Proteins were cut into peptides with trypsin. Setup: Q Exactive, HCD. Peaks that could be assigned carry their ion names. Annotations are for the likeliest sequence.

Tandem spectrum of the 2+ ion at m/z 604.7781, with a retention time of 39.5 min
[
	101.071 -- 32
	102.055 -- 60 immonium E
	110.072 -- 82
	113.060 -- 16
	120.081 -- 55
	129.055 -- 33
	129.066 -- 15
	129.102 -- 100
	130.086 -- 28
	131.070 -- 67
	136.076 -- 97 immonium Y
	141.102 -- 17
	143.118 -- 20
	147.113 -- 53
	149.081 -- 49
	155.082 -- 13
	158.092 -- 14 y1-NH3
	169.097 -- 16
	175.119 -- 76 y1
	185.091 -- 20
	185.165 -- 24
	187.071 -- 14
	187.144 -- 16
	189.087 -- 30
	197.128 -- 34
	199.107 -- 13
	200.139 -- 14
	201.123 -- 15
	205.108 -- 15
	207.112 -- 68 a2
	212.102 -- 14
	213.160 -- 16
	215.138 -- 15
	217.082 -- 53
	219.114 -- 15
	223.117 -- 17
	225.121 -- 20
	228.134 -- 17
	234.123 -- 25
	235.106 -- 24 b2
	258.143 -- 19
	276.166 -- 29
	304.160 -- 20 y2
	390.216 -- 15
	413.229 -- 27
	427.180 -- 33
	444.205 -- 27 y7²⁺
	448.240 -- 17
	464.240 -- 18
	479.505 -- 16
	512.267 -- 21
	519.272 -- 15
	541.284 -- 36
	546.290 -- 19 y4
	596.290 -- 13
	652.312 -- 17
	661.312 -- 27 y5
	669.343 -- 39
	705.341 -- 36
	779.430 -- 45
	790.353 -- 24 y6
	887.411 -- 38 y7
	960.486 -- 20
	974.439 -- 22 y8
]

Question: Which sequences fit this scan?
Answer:
1. AYSPEDLEER (99%)